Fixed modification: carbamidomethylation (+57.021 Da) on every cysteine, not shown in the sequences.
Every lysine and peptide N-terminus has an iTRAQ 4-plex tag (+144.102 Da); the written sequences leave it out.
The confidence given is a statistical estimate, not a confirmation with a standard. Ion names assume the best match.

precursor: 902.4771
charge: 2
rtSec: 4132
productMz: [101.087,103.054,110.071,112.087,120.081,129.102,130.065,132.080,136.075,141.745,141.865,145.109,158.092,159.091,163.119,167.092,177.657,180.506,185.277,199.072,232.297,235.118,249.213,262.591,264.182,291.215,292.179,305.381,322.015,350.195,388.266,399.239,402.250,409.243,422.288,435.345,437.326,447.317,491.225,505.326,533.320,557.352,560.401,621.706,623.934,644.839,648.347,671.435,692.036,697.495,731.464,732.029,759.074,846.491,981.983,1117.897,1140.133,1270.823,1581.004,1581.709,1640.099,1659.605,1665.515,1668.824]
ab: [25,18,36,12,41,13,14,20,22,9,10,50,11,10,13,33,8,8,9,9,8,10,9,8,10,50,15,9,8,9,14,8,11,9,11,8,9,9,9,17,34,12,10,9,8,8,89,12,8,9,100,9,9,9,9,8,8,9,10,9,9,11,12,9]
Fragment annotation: y2 at 447.317; y3 at 560.401; y5 at 731.464; y6 at 846.491; b1 at 292.179; b3 at 533.320; b4 at 648.347; y1-NH3 at 158.092; a1 at 264.182; a3 at 505.326; internal-GNLK at 557.352; immonium R-NH3 at 112.087; immonium F at 120.081; immonium Y at 136.075; cleaved tag at 145.109
Sequences that fit:
* FLQDYFDGNLKR (very high)
PTMs: only the fixed ones
Calculated mass: 1802.9559 Da
Precursor mass error: -9.0 ppm
Bond coverage: 7 of 11
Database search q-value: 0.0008
From protein: Protein disulfide-isomerase A3 (PDIA3, P30101)
Location: 352-363
Taxon: Homo sapiens
Neutral mass: 1802.940 Da
Residues whose order the peaks leave open: L2-Q3, Y5-F6, G8-N9, K11-R12

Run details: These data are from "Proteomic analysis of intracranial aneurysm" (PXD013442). Organism: Homo sapiens. Conditions of this sample: material: brain vessel tissue; groups in itraq mix: control and three intracranial aneurysm subgroups (pooled). The digesting enzyme was trypsin. Note that the data were acquired on LTQ Orbitrap with HCD fragmentation.